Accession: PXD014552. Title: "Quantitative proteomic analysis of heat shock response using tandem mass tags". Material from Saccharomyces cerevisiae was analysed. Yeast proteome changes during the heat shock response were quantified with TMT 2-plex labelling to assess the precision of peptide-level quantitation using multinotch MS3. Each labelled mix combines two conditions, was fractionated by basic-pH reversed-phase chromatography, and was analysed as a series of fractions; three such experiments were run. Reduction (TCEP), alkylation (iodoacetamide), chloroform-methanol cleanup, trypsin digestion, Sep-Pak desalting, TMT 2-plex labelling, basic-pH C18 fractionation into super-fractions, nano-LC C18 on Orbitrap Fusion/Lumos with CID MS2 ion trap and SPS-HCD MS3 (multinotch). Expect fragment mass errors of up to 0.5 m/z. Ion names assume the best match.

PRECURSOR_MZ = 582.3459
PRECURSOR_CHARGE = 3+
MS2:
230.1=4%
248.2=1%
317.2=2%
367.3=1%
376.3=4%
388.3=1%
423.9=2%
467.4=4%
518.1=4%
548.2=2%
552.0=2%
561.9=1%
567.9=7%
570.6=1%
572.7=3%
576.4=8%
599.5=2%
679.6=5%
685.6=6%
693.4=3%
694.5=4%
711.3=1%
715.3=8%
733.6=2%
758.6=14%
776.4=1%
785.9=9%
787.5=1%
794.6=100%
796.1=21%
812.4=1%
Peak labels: 376.3 (y1) | 423.9 (y3++) | 467.4 (y4++) | 518.1 (y5++) | 576.4 (p-H2O+++) | 599.5 (y6++) | 679.6 (y7++) | 685.6 (b8++) | 711.3 (b4) | 812.4 (b5)
Putative IDs: {"(+229.16)-SAC(+57.02)YTSLK(+229.16)K(+229.16)": "very strong"}
Modified residues: a TMT 6/10/11-plex tag on the N-terminus, carbamidomethylation on C3, a TMT 6/10/11-plex tag on K8 and a TMT 6/10/11-plex tag on K9
Chemical formula: C69[13C]12H136N15[15N]3O21S
Monoisotopic mass: 1744.0162 Da
Share of listed intensity explained: 17%
Order not shown by the fragments: S1-A2, L7-K8